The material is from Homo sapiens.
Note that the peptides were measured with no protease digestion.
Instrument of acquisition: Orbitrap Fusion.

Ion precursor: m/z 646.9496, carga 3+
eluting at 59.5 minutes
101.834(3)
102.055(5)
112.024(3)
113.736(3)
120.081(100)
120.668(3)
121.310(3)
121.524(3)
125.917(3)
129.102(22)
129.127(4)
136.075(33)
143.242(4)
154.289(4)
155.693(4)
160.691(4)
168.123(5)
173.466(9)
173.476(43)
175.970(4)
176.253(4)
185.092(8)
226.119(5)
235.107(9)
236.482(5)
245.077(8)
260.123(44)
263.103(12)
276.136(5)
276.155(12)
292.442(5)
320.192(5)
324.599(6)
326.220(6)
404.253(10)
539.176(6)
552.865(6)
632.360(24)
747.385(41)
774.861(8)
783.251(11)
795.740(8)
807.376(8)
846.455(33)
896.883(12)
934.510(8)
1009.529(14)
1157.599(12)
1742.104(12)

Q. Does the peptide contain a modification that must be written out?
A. Yes. What should be reported: oxidation on M6.

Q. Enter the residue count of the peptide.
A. The peptide is 15 residues long.

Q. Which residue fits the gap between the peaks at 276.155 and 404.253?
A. The step is 128.098; lysine (K) has residue mass 128.095 and matches it.

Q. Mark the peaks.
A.
102.055,Imm-E
120.081,Imm-F
136.075,Imm-Y
235.107,a_2
245.077,int(DE)
263.103,b_2
276.155,y_2
404.253,y_3
632.360,y_5
747.385,y_6
783.251,b_6
846.455,y_7
1009.529,y_8

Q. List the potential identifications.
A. FDEDEM(+15.99)FYVDLDKKE
Assignment confidence: 99%
Other contenders: none in contention

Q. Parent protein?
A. HLA class II histocompatibility antigen, DP alpha 1 chain (HLA-DPA1, P20036), residues 57 to 71.

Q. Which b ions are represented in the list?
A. b2 and b6.